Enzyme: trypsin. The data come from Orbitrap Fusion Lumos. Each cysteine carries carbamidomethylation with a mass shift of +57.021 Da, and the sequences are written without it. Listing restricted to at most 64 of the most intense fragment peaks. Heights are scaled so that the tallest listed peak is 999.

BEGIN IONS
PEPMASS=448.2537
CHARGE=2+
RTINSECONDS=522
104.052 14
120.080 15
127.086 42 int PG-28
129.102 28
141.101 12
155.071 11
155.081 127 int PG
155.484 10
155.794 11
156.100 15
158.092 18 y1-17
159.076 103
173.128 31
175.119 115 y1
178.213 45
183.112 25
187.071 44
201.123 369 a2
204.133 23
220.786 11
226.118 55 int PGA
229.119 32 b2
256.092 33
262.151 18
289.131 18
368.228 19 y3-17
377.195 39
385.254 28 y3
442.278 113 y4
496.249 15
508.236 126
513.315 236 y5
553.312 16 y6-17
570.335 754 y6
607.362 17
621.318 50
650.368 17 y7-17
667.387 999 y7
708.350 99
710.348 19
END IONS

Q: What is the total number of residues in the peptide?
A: Residue count: 9.

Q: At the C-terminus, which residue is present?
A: R, arginine.

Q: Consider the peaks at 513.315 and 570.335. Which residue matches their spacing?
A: Here the gap is 57.020, a match for glycine (G) with its residue mass of 57.021.

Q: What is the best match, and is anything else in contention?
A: DLPGAGPLR (near certain, 99%)